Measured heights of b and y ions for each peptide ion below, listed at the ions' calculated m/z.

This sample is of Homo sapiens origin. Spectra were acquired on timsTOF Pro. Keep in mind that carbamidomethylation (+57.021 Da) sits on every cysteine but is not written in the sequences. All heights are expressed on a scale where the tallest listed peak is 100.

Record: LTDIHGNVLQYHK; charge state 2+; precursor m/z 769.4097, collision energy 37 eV
284.1717 54 y2
330.1660 85 b3
443.2500 23 b4
447.2350 53 y3
575.2936 92 y4
580.3090 57 b5
637.3304 10 b6
688.3777 50 y5
751.3734 43 b7
787.4461 28 y6
850.4418 10 b8
901.4890 34 y7
958.5105 100 y8
963.5258 10 b9
1091.5844 29 b10
1095.5695 44 y9
1254.6477 50 b11

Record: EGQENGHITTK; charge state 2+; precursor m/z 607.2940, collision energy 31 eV
315.1299 34 b3
462.2922 65 y4
558.2155 21 b5
752.2958 100 b7
770.4155 31 y7
899.4581 46 y8

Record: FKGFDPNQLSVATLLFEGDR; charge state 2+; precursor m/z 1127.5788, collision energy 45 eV
347.1674 43 y3
476.2100 52 y4
480.2605 47 b4
595.2875 83 b5
623.2784 100 y5
692.3402 49 b6
736.3624 67 y6
849.4465 12 y7
950.4942 37 y8
1021.5313 25 y9
1047.5258 59 b9
1120.5997 54 y10
1134.5579 67 b10
1207.6317 28 y11
1659.8701 12 y15

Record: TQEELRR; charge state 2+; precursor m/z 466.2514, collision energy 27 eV
230.1135 39 b2
331.2201 20 y2
359.1561 31 b3
444.3041 8 y3
488.1987 39 b4
573.3467 64 y4
601.2828 16 b5
702.3893 100 y5
757.3839 32 b6
830.4479 18 y6

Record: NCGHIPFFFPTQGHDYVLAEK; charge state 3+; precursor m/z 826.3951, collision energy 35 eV
275.0808 9 b2
276.1554 45 y2
347.1925 23 y3
460.2766 58 y4
469.1612 59 b4
487.7507 55 y8(2+)
559.3450 20 y5
582.2453 88 b5
609.2817 8 b10(2+)
679.3409 57 y12(2+)
722.4083 52 y6
752.8752 22 y13(2+)
826.3665 23 b7
826.4094 100 y14(2+)
899.9436 11 y15(2+)
948.4700 49 y16(2+)
959.9201 19 b16(2+)
973.4349 20 b8
974.4942 8 y8
1005.0120 46 y17(2+)
1009.4543 32 b17(2+)
1031.5156 11 y9
1073.5415 25 y18(2+)
1101.5149 21 b19(2+)
1102.0522 53 y19(2+)
1120.5033 48 b9
1166.0363 20 b20(2+)
1357.6747 32 y12

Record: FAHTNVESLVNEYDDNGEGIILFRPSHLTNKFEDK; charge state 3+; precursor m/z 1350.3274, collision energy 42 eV
356.1717 69 b3
538.2507 44 y4
799.3734 19 b7
994.5204 32 y8
999.4894 100 b9
1315.6641 55 y11
1354.6694 16 y23(2+)

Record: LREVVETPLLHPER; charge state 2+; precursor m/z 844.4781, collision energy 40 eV
270.1924 96 b2
399.2350 73 b3
401.2143 73 y3
498.3035 89 b4
538.2732 100 y4
726.4145 20 b6
827.4622 96 b7
861.4941 38 y7
924.5149 98 b8
962.5418 62 y8
1037.5990 84 b9
1091.5844 84 y9
1150.6830 42 b10

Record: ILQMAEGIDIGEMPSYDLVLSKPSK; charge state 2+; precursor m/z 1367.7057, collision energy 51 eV
459.2926 82 y4
546.3246 53 y5
659.4086 22 y6
686.3542 53 b6
758.4771 93 y7
856.4597 51 b8
971.4866 22 b9
1084.5707 100 b10
1141.5922 58 b11
1270.6348 64 b12
1333.7362 29 y12

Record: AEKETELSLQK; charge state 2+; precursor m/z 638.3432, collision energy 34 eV
275.1714 17 y2
329.1819 20 b3
388.2554 15 y3
458.2245 60 b4
475.2875 23 y4
559.2722 15 b5
588.3715 21 y5
688.3148 22 b6
717.4141 43 y6
801.3989 14 b7
818.4618 100 y7
888.4309 24 b8
947.5044 12 y8
1001.5150 10 b9
1075.5994 9 y9
1204.6420 4 y10